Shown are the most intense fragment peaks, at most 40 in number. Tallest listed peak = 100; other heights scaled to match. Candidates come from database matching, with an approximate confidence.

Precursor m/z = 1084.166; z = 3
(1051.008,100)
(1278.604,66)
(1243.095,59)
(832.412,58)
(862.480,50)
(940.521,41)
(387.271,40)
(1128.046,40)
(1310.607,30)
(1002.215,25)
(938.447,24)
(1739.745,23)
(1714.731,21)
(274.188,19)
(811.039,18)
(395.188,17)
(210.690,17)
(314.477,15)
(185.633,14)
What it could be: {"SAEETIATEAM[Oxidation]PQPDASWRGEDAAAFDLVR": "toss-up, 60%", "something else": "toss-up, 40%"}
Peak assignments: 274.188 -> y2+, 387.271 -> y3+, 862.480 -> y8+, 832.412 -> y15++, 938.447 -> y17++, 1051.008 -> y19++, 1310.607 -> y24++, 1278.604 -> y24-CH4SO++

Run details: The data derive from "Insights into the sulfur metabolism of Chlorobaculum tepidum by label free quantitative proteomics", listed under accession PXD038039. Source organism: Chlorobaculum tepidum TLS. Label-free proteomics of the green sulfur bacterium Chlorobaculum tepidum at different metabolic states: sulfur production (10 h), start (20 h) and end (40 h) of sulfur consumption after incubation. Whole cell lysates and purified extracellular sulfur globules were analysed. Experimental condition: material: whole cell lysate; time: 40 hours post incubation. Enzymatic digestion was performed using trypsin. Fragmentation was carried out by HCD.